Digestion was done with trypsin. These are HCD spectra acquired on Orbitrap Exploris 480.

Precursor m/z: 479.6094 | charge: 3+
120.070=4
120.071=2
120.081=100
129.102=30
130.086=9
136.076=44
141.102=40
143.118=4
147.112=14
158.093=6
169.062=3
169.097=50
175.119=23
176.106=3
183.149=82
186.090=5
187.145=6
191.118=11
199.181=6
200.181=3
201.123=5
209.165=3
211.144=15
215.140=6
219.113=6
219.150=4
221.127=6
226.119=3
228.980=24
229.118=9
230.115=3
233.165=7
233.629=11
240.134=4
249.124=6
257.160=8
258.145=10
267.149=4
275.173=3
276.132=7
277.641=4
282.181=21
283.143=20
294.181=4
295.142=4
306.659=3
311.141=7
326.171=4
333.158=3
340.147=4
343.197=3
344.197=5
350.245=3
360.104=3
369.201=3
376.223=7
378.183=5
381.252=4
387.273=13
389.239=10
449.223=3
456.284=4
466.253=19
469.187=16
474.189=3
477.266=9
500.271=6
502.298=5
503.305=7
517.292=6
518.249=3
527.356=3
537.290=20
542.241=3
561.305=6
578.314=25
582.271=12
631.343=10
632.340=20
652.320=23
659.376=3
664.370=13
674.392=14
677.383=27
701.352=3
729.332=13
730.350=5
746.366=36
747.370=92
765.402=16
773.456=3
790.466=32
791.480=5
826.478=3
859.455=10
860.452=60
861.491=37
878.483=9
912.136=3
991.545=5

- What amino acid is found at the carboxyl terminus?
  That is lysine (K).

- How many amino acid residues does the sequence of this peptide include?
  12 residues.

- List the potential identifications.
  AFVKDLVFQLEK
Estimated probability: 99%

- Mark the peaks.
  Imm-F (120.081) | y1-H2O (129.102) | y1-NH3 (130.086) | y1 (147.112) | a2 (191.118) | b2 (219.113) | y2-H2O (258.145) | y3 (389.239) | y4-NH3 (500.271) | y4 (517.292) | b5 (561.305) | y5 (664.370) | b6 (674.392) | b7 (773.456) | y8 (991.545)
Apparently also in the isolation window: YFFTIIDAPGHR (3+, m/z 479.58): y1 (175.119) | b2 (311.141) | y3 (369.201) | y4 (466.253) | y5 (537.290) | y6 (652.320) | y7 (765.402) | y8 (878.483)